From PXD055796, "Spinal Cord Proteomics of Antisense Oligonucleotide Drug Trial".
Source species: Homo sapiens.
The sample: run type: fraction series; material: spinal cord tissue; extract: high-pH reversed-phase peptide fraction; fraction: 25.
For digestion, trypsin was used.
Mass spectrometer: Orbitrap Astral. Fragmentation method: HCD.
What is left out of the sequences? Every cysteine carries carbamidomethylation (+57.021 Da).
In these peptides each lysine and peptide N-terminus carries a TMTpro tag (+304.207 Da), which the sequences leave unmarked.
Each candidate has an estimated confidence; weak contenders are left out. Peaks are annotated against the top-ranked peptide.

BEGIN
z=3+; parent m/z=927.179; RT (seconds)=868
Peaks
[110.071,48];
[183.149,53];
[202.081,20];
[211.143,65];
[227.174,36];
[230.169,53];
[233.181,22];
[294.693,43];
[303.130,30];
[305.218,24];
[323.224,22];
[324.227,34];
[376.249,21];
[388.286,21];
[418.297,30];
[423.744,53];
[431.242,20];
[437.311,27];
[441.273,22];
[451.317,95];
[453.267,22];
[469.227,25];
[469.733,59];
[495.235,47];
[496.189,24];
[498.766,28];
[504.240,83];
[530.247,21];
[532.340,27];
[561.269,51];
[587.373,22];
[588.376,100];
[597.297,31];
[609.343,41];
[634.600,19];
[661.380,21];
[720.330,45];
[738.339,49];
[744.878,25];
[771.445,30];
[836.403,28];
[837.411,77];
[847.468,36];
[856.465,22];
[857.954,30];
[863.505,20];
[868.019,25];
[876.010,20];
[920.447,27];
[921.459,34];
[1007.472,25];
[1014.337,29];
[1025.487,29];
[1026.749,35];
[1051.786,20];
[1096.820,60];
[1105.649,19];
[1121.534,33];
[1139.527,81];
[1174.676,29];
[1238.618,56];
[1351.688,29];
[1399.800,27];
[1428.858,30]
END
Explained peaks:
m/z 588.376: y2
m/z 451.317: y1
m/z 1139.527: b8
m/z 837.411: b5
m/z 1238.618: b9
m/z 423.744: y4-NH3++
m/z 738.339: b4
m/z 110.071: immonium H
m/z 720.330: b4-H2O
m/z 294.693: y2++
m/z 324.227: int. LPL
m/z 1121.534: b8-H2O
m/z 303.130: int. TSN
m/z 1428.858: y9
m/z 1351.688: b10
m/z 1025.487: b7
m/z 920.447: b6-H2O
m/z 437.311: int. LPLL
m/z 1007.472: b7-H2O
m/z 376.249: b1
m/z 863.505: y4
m/z 1105.649: y6
Best hit: ACDSVTSNVLPLLLEQFHK
Assignment confidence: 0.99
Molecular formula: C112[13C]14H205N27[15N]4O36S
Bond coverage: 11 of 18
Stretches of unproven order: C2-S4, T6-S7, P11-L13, L14-E15, Q16-F17